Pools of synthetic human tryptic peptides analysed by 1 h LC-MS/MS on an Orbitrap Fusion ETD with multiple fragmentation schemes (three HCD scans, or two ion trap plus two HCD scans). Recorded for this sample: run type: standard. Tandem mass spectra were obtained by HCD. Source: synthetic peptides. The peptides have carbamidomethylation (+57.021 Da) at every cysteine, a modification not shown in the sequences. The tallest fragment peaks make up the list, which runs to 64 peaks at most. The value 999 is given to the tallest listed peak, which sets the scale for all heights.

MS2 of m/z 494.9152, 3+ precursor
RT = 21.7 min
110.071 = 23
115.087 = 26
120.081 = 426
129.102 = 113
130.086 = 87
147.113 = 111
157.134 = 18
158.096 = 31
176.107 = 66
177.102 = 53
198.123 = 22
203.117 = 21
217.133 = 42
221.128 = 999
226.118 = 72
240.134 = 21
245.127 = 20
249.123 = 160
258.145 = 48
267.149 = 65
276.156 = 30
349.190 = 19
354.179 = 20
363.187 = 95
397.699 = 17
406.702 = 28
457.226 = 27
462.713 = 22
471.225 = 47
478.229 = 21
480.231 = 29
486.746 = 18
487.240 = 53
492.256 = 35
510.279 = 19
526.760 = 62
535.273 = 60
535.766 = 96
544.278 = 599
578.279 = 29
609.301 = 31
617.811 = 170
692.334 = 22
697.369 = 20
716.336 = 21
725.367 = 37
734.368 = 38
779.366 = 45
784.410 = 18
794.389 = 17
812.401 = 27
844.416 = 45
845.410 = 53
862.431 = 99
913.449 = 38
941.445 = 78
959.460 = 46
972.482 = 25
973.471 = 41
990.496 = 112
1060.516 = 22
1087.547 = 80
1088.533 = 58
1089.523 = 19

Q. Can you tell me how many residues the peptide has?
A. The peptide is 12 residues long.

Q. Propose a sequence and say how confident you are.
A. TFFPQQRSQSEK
Estimated probability: 99%
Lower-ranked matches: n/a

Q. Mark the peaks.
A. 120.081 = Imm-F; 129.102 = y1-H2O; 130.086 = y1-NH3; 147.113 = y1; 198.123 = PQ-CO internal; 217.133 = FP-CO internal; 221.128 = a2; 226.118 = PQ internal; 245.127 = FP internal; 249.123 = b2; 258.145 = y2-H2O; 276.156 = y2; 354.179 = PQQ internal; 363.187 = y3; 486.746 = y8-H2O²⁺; 487.240 = y8-NH3²⁺; 510.279 = PQQR internal; 535.273 = y9-H2O²⁺; 535.766 = y9-NH3²⁺; 544.278 = y9²⁺; 578.279 = y5; 609.301 = y10-NH3²⁺; 617.811 = y10²⁺; 725.367 = PQQRSQ internal; 845.410 = y7-NH3; 862.431 = y7; 972.482 = y8-H2O; 973.471 = y8-NH3; 990.496 = y8; 1087.547 = y9

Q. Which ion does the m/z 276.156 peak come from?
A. Assignment for m/z 276.156: y2, i.e. the last 2 residues (EK), charge 1+.

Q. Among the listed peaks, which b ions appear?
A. b2.

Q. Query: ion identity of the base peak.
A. Ion a2 is the peak at m/z 221.128: the first 2 residues (TF), charge 1+, minus CO.

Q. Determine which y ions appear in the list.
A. y1, y2, y3, y5, y7, y8, y9 and y10.